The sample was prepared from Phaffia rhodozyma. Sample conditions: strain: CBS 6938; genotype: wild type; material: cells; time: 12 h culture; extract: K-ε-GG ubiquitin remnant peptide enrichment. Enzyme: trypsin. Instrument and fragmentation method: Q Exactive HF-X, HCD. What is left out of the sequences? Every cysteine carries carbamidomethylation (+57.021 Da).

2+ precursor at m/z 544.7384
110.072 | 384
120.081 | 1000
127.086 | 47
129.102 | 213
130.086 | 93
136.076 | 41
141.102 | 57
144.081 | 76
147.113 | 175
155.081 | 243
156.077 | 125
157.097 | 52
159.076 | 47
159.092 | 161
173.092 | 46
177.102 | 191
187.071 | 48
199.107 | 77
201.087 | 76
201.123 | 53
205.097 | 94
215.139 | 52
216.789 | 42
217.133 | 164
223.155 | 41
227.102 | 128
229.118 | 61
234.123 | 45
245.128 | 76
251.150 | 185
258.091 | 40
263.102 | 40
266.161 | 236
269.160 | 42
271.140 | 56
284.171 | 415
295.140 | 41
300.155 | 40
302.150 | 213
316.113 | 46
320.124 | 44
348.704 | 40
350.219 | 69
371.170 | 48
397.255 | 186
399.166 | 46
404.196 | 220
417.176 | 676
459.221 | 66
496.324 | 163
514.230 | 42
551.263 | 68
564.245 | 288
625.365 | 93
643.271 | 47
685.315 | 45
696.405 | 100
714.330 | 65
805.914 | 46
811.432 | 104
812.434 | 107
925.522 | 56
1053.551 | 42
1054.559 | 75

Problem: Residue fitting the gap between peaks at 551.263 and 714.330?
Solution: The spacing of 163.067 matches tyrosine (Y), whose residue mass is 163.063.

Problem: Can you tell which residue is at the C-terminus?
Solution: K, lysine.

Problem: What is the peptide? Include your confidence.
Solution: MGWYFPCK, probability 98%

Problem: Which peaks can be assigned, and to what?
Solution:
  120.081 imm(F)
  404.196 y(3)
  129.102 y(1)-H2O
  147.113 y(1)
  159.092 imm(W)
  130.086 y(1)-NH3
  551.263 y(4)
  714.330 y(5)
  136.076 imm(Y)

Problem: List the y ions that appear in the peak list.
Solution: y1, y3, y4 and y5.

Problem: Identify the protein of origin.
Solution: chitin synthase (A0A0F7SY79), residues 357 to 364.

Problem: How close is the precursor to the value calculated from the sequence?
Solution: Calculated m/z: 544.7382; error: +0.3 ppm.

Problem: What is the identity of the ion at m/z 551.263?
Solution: The peak at m/z 551.263 comes from y(4), that is, the last 4 residues (FPCK), charge 1+.